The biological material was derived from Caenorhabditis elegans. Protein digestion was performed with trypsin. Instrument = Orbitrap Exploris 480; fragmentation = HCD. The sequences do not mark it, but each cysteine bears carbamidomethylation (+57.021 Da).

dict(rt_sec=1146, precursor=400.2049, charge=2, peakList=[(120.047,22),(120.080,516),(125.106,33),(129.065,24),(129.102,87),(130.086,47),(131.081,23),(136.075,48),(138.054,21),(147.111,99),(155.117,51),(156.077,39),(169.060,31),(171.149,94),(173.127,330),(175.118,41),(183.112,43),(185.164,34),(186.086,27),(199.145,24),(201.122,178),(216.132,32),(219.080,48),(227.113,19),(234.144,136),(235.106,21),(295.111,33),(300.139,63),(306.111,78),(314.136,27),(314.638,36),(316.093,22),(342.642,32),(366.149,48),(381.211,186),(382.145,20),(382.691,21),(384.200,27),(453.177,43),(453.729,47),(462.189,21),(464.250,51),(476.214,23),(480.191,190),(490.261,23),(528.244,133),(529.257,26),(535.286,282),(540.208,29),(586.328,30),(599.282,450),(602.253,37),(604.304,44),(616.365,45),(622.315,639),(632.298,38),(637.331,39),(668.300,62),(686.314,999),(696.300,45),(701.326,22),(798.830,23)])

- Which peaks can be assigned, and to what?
  147.111 → y1 +K
234.144 → y2 +S
381.211 → y3 +F
528.244 → y4 +M(+15.99)
599.282 → y5 +A
686.314 → y6 +S
201.122 → b2 +LS
129.102 → y1-H2O
130.086 → y1-NH3
216.132 → y2-H2O
464.250 → y4-CH4SO
535.286 → y5-CH4SO
622.315 → y6-CH4SO
668.300 → y6-H2O
183.112 → b2-H2O
173.127 → a2
219.080 → internal AM(+15.99)
235.106 → internal FS
295.111 → internal M(+15.99)F
306.111 → internal SAM(+15.99)
366.149 → internal AM(+15.99)F
453.177 → internal SAM(+15.99)F
120.080 → imm. F

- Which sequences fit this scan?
  LSAM(+15.99)FSK
Estimated confidence: high

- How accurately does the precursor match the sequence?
  Theoretical m/z 400.2046; mass error +0.8 ppm.

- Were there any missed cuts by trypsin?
  None were missed.